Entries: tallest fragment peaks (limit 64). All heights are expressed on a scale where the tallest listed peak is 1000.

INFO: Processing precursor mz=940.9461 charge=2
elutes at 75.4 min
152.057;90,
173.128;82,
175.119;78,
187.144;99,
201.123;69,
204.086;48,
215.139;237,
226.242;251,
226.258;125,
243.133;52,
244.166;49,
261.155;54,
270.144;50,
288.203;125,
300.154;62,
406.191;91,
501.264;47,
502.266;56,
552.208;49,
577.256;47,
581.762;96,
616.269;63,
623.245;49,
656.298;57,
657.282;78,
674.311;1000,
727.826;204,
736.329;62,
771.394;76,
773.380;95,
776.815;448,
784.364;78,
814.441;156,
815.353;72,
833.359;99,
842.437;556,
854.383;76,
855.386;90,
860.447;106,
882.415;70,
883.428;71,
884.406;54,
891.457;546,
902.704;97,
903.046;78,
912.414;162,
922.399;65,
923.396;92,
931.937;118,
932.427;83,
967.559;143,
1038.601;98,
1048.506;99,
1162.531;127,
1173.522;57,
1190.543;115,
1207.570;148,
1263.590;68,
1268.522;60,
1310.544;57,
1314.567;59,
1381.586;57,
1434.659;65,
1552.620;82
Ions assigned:
a2: 215.139
b2: 243.133
y2: 261.155
b3: 300.154
y5: 577.256
y6-H2O: 656.298
y6-NH3: 657.282
y6: 674.311
y7: 773.380
y8-H2O: 883.428
y16++: 884.406
p-H2O++: 931.937
p-NH3++: 932.427
y9: 1048.506
y10: 1162.531
b11-NH3: 1190.543
b11: 1207.570
y11: 1263.590
y13: 1434.659
Peptide: IEGFGNTNFQVPSNDNK
Estimated probability: 0.99
Modified residues: none | Formula: C81H121N23O29 | Calculated monoisotopic mass: 1879.8701 Da | Matched intensity: 33% | Bond coverage: 11 of 16 | Measured neutral mass: 1879.878 Da | Residues the ladder does not order: G5-N6, F9-Q10, S13-D15, N16-K17

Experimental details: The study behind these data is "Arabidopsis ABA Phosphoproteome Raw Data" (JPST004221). Sample species: Arabidopsis thaliana. Conditions of this sample: strain: Col-0; genotype: wild type; material: root; treatment: abscisic acid (ABA); dose: 50 µM; time: 0 min; extract: phosphopeptide enrichment (HAMMOC). The protein sample was treated with trypsin for digestion. MS2 spectra: HCD, acquired on Q Exactive.